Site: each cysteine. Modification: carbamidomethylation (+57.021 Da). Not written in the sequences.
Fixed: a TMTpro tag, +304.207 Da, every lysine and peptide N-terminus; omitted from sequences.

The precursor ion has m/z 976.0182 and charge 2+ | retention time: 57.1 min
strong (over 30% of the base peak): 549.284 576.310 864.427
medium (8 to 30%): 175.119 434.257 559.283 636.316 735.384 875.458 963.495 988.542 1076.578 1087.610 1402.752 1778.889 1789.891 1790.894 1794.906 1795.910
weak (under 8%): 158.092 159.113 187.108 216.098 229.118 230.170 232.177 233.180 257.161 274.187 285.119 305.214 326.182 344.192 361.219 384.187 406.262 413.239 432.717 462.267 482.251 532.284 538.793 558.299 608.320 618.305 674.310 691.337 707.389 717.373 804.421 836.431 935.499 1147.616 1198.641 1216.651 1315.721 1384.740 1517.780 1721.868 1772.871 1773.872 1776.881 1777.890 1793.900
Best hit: EDSVEVLAIDNTSVR
Assignment confidence: very strong
Also possible: none
Modified residues: only the fixed ones; Calculated monoisotopic mass: 1950.0230 Da; Precursor error: -0.6 ppm; Protein match: Methylmalonyl-CoA mutase, mitochondrial (Mmut, D3ZKG1); Residues: 580-594; Taxon: Rattus norvegicus
Peak annotations: y1 at 175.119, y2 at 274.187, y3 at 361.219, y4 at 462.267, y5 at 576.310, y6 at 691.337, y7 at 804.421, y8 at 875.458, y9 at 988.542, y10 at 1087.610, y11 at 1216.651, y12 at 1315.721, y13 at 1402.752, y14 at 1517.780, b1 at 434.257, b2 at 549.284, b3 at 636.316, b4 at 735.384, b5 at 864.427, b6 at 963.495, b7 at 1076.578, b8 at 1147.616, y1-NH3 at 158.092, y2-NH3 at 257.161, y3-NH3 at 344.192, y5-H2O at 558.299, y5-NH3 at 559.283, y6-NH3 at 674.310, y11-H2O at 1198.641, y13-H2O at 1384.740, b3-H2O at 618.305, b4-H2O at 717.373, a1 at 406.262, a3 at 608.320, a4 at 707.389, a5 at 836.431, a6 at 935.499, int SV-CO at 159.113, int SV at 187.108, int NT at 216.098, int VE at 229.118, int EVLA at 413.239, intact tag at 305.214

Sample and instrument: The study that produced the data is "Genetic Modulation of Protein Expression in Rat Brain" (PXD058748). Organism of origin: Rattus norvegicus. Sample conditions: material: whole brain. Proteins were subjected to digestion with trypsin. These are HCD spectra acquired on Orbitrap Fusion.